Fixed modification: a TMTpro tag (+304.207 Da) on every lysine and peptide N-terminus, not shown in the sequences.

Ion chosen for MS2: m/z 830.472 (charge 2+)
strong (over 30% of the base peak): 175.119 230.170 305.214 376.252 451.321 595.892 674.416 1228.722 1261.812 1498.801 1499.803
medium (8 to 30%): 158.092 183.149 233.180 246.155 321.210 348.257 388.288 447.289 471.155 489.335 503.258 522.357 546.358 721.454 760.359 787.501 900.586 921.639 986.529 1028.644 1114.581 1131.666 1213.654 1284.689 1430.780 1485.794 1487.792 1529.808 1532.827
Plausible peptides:
  AAVQLLQEQEAR [0.99]
Monoisotopic mass: 1658.9276 Da
Cleavages seen: 10 of 11
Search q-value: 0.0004
Protein match: Rho guanine nucleotide exchange factor 40 (Arhgef40, Q3UPH7)
Protein positions: 1236-1247
Species: Mus musculus
Residues whose order the peaks leave open: Q9-E10
Labelled peaks: {"158.092": "y1-NH3+", "175.119": "y1+", "246.155": "y2+", "305.214": "tag ion", "348.257": "a1+", "376.252": "b1+", "447.289": "b2+", "503.258": "y4+", "546.358": "b3+", "674.416": "b4+", "760.359": "y6+", "787.501": "b5+", "900.586": "b6+", "986.529": "y8+", "1028.644": "b7+", "1114.581": "y9+", "1213.654": "y10+", "1284.689": "y11+"}

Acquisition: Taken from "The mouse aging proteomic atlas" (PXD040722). Derived from Mus musculus. Proteolytic enzyme: trypsin. Spectra from Orbitrap Fusion Lumos.